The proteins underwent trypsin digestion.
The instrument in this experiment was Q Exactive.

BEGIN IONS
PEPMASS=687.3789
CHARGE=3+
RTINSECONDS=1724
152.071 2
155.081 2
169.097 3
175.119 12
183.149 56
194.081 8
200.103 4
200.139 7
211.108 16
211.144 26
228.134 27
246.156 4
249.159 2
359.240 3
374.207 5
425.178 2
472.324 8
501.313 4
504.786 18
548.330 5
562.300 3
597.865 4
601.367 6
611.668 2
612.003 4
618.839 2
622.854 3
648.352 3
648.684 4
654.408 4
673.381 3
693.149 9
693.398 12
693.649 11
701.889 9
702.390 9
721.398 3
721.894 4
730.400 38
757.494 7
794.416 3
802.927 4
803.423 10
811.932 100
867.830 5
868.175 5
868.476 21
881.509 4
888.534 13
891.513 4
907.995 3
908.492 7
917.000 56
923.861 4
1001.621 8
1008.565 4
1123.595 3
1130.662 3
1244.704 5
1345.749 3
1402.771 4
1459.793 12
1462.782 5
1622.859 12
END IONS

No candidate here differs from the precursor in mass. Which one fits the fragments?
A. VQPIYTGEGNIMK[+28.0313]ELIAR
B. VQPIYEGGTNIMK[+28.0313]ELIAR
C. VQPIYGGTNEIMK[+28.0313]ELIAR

VQPIYGGTNEIMK[+28.0313]ELIAR, labeled C. b and y ions matched to peaks: 18 for A, 17 for B and 24 for C.

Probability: 0.90
Peak annotations:
811.93 → y14++
183.15 → int(PI-CO)
917.00 → y16++
730.40 → y13++
228.13 → b2+
211.14 → int(PI)
868.48 → y15++
211.11 → b2-NH3+
888.53 → y7+
1622.86 → y14+
175.12 → y1+
1459.79 → y13+
803.42 → y14-NH3++
702.39 → y12++ isotope
701.89 → y12++
1001.62 → y8+
472.32 → y4+
908.49 → y16-NH3++
200.14 → a2+
757.49 → y6+
601.37 → y5+
374.21 → int(PIY)
1244.70 → y10+
802.93 → y14-H2O++
1402.77 → y12+
612.00 → y16+++ isotope
246.16 → y2+
721.89 → y13-NH3++
501.31 → y8++
673.38 → y11++
1130.66 → y9+
721.40 → y13-H2O++
622.85 → y10++
908.00 → b16++
1345.75 → y11+
359.24 → y3+
611.67 → y16+++